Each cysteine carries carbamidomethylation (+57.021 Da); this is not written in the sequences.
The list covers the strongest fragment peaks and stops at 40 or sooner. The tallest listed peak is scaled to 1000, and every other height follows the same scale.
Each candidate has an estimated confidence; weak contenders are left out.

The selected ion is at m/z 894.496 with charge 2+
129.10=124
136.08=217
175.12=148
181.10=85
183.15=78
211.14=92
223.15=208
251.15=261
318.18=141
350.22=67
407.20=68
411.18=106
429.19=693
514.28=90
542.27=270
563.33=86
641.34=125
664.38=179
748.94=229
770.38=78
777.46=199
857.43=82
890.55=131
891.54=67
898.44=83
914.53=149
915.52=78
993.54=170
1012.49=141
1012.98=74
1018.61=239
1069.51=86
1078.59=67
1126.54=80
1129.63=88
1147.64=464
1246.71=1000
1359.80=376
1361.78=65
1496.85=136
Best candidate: YQHIVEQIITFIQR (confidence 0.99)
Modified residues: none | Monoisotopic mass: 1786.9730 Da | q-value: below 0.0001 | Source protein: Spermatogenesis-associated protein 20-like TRX domain-containing protein (BATR1942_18470, A0ABM5M3A2) | Location: 293-306 | Protein's organism: Bacillus atrophaeus | Observed mass: 1786.977 Da | Stretches of unproven order: Y1-Q2, F11-Q13
Peaks accounted for: immonium Y (136.08), y1 (175.12), internal HI-CO (223.15), internal HI (251.15), internal HIV (350.22), b3-H2O (411.18), b3 (429.19), a4 (514.28), b4 (542.27), y4 (563.33), b5 (641.34), y5 (664.38), y12++ (748.94), b6 (770.38), y6 (777.46), y7 (890.55), b7 (898.44), y8 (1018.61), y9-H2O (1129.63), y9 (1147.64), y10 (1246.71), y11 (1359.80), y12 (1496.85)

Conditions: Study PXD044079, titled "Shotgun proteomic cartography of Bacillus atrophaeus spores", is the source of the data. Source organism: Bacillus atrophaeus ATCC 9372. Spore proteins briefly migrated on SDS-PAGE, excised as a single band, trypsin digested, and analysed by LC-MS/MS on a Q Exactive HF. The sample: strain: ATCC 9372; material: spores; extract: SDS-PAGE single band, trypsin digest. The digestion used trypsin. Instrument used: Q Exactive HF.